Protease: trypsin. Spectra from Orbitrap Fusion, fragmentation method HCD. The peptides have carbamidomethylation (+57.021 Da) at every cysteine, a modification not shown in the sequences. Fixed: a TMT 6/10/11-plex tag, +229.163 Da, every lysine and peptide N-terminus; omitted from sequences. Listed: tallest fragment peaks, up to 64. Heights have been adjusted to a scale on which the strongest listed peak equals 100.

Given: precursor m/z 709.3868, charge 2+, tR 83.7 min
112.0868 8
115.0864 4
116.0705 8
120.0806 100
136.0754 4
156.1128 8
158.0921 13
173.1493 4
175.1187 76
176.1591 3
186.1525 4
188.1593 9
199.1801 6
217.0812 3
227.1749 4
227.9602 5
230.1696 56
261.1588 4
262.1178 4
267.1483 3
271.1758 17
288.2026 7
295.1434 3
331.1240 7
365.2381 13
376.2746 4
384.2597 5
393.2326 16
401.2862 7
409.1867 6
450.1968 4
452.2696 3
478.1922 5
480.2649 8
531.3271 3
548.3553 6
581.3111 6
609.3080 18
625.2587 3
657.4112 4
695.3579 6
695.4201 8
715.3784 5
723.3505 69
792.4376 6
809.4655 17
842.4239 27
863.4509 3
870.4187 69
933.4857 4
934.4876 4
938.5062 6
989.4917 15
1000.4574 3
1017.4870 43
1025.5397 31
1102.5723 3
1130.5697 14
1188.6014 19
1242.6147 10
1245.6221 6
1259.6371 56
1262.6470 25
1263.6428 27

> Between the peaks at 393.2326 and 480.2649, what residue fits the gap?
Gap: 87.0323 | Match: serine (S) | Residue mass: 87.0320

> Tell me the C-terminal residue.
Arginine, i.e. R.

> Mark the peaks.
120.0806 -> Imm-F, 175.1187 -> y1, 870.4187 -> b5, 723.3505 -> b4, 230.1696 -> cleaved tag, 1017.4870 -> b6, 1025.5397 -> y8, 842.4239 -> a5, 609.3080 -> b3, 271.1758 -> y2-NH3, 809.4655 -> y6, 393.2326 -> b1, 989.4917 -> a6, 1130.5697 -> b7, 365.2381 -> a1, 158.0921 -> y1-NH3, 112.0868 -> Imm-R-NH3, 480.2649 -> b2, 695.4201 -> y5, 401.2862 -> y3, 331.1240 -> SEN internal, 288.2026 -> y2, 581.3111 -> a3, 695.3579 -> a4, 409.1867 -> NFF internal, 199.1801 -> LL-CO internal, 548.3553 -> y4, 938.5062 -> y7, 792.4376 -> y6-NH3, 478.1922 -> SENF internal, 384.2597 -> y3-NH3, 136.0754 -> Imm-Y, 227.1749 -> LL internal, 262.1178 -> NF internal, 261.1588 -> FL internal, 1102.5723 -> a7, 217.0812 -> SE internal, 452.2696 -> a2, 295.1434 -> FF internal, 531.3271 -> y4-NH3, 267.1483 -> FF-CO internal, 1000.4574 -> b6-NH3

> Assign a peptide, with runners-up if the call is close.
- YSENFFLLR - confident